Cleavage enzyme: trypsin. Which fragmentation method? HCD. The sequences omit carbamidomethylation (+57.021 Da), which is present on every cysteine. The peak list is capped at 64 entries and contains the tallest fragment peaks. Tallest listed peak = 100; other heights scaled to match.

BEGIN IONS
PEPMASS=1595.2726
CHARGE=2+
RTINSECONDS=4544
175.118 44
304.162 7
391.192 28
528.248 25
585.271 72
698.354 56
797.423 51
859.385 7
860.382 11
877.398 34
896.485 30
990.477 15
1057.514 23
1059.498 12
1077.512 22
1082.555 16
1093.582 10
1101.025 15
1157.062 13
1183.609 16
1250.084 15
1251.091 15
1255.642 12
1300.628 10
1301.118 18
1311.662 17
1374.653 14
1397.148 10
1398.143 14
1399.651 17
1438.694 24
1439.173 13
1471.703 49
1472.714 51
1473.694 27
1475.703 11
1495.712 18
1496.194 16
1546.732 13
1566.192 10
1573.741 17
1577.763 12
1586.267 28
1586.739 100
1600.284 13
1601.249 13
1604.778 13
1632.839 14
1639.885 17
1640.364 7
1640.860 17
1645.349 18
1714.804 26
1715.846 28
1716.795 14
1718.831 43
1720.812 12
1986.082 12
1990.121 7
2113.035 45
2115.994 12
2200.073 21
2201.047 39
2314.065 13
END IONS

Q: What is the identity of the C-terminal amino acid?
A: It is arginine (R).

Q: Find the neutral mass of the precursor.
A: The calculation (m/z − 1.00728) × 2 returns 3188.531 Da.

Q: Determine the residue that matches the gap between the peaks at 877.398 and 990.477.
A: For a gap of 113.079, the match is leucine or isoleucine (L/I), with residue mass 113.084.

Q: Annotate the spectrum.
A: y1+ at 175.12 | y2+ at 304.16 | y3+ at 391.19 | y4+ at 528.25 | y5+ at 585.27 | y6+ at 698.35 | y7+ at 797.42 | y8+ at 896.49 | y9+ at 1082.56 | y10+ at 1183.61 | y12+ at 1311.66 | y13+ at 1471.70 | y14+ at 1586.74 | y15+ at 1714.80 | y19+ at 2113.04 | y20+ at 2200.07 | y21++ at 1157.06 | y23++ at 1250.08 | y24++ at 1300.63 | b9+ at 877.40 | b10+ at 990.48 | b11+ at 1077.51 | b15+ at 1475.70 | b17+ at 1718.83 | b9-H2O+ at 859.39 | b9-NH3+ at 860.38 | b11-H2O+ at 1059.50 | prec-H2O++ at 1586.27 | y13+ iso1 at 1472.71

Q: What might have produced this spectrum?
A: {"VTNGAFTGEISPGMIKDCGATWVVLGHSER": "very high"}

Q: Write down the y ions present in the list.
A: y1, y2, y3, y4, y5, y6, y7, y8, y9, y10, y12, y13, y14, y15, y19, y20, y21, y23 and y24.

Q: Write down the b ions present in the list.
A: b9, b10, b11, b15 and b17.